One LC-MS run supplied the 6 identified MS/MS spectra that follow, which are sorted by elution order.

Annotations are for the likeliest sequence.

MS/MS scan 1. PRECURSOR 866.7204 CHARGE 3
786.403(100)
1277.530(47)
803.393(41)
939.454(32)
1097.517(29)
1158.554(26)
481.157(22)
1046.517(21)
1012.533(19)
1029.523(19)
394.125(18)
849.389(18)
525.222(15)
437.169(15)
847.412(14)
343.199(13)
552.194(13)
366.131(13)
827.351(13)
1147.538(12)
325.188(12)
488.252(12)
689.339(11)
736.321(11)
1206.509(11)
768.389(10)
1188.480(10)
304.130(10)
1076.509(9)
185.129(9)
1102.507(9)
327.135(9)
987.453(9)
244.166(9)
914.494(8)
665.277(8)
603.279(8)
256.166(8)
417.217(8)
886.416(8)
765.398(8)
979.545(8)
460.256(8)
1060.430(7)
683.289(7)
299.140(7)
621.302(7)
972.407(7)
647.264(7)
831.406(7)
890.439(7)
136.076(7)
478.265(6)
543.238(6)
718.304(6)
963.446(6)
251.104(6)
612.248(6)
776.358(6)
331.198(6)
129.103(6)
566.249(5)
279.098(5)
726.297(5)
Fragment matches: 244.166 y2, 331.198 y3, 689.339 y7, 786.403 y8, 914.494 y9, 1029.523 y10, 1158.554 y11, 886.416 y16^2+, 726.297 b5, 827.351 b6, 1206.509 b9, 1277.530 b10, 129.103 y1-H2O, 768.389 y8-H2O, 972.407 b7-H2O, 1188.480 b9-H2O, 543.238 int(PSAEAS), 136.076 imm Y
Peptide call: WTWDHTYSEAYEDKPSAEASPK (0.99)
PTMs: none; Precursor error: +1.8 ppm; Protein: Uncharacterized protein (BN1205_052180, B9PYL9)

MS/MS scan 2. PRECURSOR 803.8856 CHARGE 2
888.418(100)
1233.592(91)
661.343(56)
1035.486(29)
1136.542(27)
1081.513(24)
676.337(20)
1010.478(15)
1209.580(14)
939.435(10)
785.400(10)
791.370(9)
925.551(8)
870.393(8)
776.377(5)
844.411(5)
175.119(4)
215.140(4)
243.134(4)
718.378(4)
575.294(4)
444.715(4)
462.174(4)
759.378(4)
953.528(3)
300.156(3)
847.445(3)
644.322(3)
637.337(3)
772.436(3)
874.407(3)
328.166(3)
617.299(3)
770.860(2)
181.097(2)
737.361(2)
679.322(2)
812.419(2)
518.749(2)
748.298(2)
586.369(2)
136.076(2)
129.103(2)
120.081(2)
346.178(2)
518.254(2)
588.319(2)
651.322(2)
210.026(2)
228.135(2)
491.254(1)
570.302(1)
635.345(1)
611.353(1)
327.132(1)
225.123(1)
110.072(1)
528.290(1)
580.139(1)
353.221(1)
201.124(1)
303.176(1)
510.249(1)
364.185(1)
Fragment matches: 175.119 y1, 575.294 y5, 676.337 y6, 791.370 y7, 888.418 y8, 444.715 y8^2+, 1035.486 y9, 518.254 y9^2+, 1136.542 y10, 1233.592 y11, 617.299 y11^2+, 243.134 b2, 225.123 b2-H2O, 215.140 a2, 346.178 a3, 120.081 imm F
Peptide call: ELMPTFPDTNSQAR (0.99)
PTMs: none; Precursor error: +6.8 ppm; Protein: Cyclin-dependent kinase 2 homolog (BN1205_106290, B6KR18)

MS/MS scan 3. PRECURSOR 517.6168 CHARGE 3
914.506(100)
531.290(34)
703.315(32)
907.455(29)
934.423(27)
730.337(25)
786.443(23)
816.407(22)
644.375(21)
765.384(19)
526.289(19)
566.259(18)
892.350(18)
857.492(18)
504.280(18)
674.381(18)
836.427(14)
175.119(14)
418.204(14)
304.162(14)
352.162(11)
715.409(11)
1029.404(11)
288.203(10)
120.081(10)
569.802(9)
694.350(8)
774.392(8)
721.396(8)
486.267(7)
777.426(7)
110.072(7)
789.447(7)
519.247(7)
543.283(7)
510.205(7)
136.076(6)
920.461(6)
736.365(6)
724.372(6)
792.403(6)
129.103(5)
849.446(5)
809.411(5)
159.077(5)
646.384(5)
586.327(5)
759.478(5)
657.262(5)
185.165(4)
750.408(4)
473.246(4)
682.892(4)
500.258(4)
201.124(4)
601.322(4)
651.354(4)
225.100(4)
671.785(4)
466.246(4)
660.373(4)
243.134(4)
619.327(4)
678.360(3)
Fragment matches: 175.119 y1, 418.204 y3, 531.290 y4, 644.375 y5, 715.409 y6, 786.443 y7, 857.492 y8, 914.506 y9, 526.289 y10^2+, 569.802 y11^2+, 682.892 y13^2+, 694.350 b7, 765.384 b8, 836.427 b9, 907.455 b10, 674.381 y13-NH3^2+, 619.327 b6-H2O, 159.077 a2, 201.124 int(IS), 225.100 int(SH), 110.072 imm H
Peptide call: DALISHGAAALLQDR (0.99)
PTMs: none; Precursor error: +4.7 ppm

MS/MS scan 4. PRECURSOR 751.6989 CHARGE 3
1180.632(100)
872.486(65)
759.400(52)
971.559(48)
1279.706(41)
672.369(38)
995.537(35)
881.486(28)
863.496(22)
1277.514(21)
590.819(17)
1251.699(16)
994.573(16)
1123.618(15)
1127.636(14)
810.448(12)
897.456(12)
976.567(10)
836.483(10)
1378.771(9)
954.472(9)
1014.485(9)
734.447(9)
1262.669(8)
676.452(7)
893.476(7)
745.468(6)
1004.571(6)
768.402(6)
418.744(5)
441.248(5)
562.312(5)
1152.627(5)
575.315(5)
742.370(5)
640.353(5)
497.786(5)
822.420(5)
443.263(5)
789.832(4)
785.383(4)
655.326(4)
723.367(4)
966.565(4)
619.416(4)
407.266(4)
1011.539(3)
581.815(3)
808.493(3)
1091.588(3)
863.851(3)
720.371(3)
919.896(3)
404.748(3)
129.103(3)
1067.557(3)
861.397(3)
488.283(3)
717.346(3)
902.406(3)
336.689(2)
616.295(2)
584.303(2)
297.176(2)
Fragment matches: 407.266 y3, 619.416 y5, 734.447 y6, 863.496 y7, 976.567 y8, 1091.588 y9, 616.295 b6, 717.346 b7, 861.397 b9, 1277.514 b13, 129.103 y1-H2O
Peptide call: AKTEGETSGEDGDIEDVLFLK (0.90)
PTMs: none; Precursor error: +2.3 ppm; Protein: Inhibitor of cysteine protease 2 (BN1205_020190, B9PFS7)
Apparently also in the isolation window: LLSRPQDALEGVVLSPSLEAR, charge 3, m/z 750.76; its peaks: 488.283 y4, 575.315 y5, 672.369 y6, 759.400 y7, 810.448 b7, 872.486 y8, 881.486 b8, 971.559 y9, 994.573 b9, 1123.618 b10, 1180.632 b11, 1279.706 b12, 1378.771 b13

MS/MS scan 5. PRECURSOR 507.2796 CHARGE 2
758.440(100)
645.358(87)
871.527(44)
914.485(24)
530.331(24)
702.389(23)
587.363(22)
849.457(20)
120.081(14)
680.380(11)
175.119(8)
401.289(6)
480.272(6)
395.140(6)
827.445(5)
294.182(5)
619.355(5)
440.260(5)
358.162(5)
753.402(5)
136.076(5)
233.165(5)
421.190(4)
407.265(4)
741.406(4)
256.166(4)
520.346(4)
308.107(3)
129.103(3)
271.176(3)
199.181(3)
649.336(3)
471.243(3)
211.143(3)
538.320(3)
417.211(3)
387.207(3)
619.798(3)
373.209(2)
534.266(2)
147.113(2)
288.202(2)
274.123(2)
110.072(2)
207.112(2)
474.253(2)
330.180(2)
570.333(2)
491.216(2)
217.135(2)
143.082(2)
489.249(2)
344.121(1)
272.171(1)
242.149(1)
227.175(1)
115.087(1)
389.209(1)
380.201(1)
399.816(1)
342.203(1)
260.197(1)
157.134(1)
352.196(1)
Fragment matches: 147.113 y1, 294.182 y2, 407.265 y3, 520.346 y4, 680.380 y5, 827.445 y6, 914.485 y7, 129.103 y1-H2O, 120.081 imm F
Peptide call: VSFC[Carbamidomethyl]ILFK (0.90)
PTMs: carbamidomethylation on C4; Precursor error: +3.0 ppm
Apparently also in the isolation window: AALLDEILR, charge 2, m/z 507.30; its peaks: 143.082 b2, 175.119 y1, 256.166 b3, 288.202 y2, 401.289 y3, 530.331 y4, 645.358 y5, 758.440 y6, 871.527 y7

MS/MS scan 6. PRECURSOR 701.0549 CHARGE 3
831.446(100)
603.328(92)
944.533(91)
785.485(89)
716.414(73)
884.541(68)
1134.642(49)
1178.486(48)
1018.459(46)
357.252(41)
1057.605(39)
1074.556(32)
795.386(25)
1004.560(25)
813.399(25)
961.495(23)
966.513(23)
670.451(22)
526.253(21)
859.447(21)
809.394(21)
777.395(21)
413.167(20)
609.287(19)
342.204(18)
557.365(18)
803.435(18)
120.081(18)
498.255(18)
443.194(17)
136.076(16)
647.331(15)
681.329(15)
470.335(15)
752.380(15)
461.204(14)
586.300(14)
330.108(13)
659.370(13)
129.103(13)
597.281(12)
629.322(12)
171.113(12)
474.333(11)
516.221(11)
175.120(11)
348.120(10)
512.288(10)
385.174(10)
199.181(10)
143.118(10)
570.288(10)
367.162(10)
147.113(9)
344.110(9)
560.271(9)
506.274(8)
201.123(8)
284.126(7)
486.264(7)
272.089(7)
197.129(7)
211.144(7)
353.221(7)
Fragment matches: 147.113 y1, 357.252 y3, 470.335 y4, 557.365 y5, 670.451 y6, 785.485 y7, 884.541 y8, 1134.642 y10, 171.113 b2, 129.103 y1-H2O, 659.370 y12-NH3^2+, 143.118 a2, 284.126 int(PGE), 413.167 int(PGEE), 526.253 int(PGEEL), 136.076 imm Y
Peptide call: AVAPGEELTVSYVDISLPLK (0.90)
PTMs: none; Precursor error: +3.5 ppm; Protein: Histone lysine methyltransferase, SET, putative (BN1205_071970, B9QAP3)

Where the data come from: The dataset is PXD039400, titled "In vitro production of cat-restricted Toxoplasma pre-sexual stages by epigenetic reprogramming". Organisms in this study: Homo sapiens and Toxoplasma gondii RH. Experimental condition: strain: RH AP2XII-1 mAID / AP2XI-2 mAID; material: infected human foreskin fibroblast cells; genotype: AP2XII-1 and AP2XI-2 conditional double knockdown (auxin-inducible degron); treatment: indole-3-acetic acid (AP2 depletion); time: 48 h; medium: DMEM with 10% fetal bovine serum. enzyme=trypsin. The instrument was Q Exactive HF.